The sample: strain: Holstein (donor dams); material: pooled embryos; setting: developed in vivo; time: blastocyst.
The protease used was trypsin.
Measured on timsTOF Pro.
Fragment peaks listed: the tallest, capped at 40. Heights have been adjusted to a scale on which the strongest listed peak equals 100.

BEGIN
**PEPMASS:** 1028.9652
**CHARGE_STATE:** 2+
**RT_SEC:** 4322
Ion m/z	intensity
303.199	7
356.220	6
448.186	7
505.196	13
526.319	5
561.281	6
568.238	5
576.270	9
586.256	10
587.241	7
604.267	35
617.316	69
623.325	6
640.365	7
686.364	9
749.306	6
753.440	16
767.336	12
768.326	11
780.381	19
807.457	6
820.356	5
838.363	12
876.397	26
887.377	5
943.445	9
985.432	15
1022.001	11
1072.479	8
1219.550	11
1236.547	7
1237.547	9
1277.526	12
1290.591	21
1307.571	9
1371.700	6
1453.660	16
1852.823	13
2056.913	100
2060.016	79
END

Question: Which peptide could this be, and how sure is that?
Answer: GFQDGVYAFEYYPSTQGK (99%)

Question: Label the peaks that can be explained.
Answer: 617.316 (y6), 780.381 (y7), 943.445 (y8), 1072.479 (y9), 1219.550 (y10), 1290.591 (y11), 1453.660 (y12), 1852.823 (y16), 448.186 (b4), 505.196 (b5), 604.267 (b6), 767.336 (b7), 838.363 (b8), 985.432 (b9), 1277.526 (b11), 586.256 (b6-H2O), 587.241 (b6-NH3), 749.306 (b7-H2O), 820.356 (b8-H2O), 576.270 (a6), 2056.913 (precursor)

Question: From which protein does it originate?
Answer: Filamin B (FLNB, E1BKX7), residues 505 to 522.

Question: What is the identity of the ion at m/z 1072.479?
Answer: m/z 1072.479: y9, the last 9 residues (EYYPSTQGK), charge 1+.

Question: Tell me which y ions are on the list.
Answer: y6, y7, y8, y9, y10, y11, y12 and y16.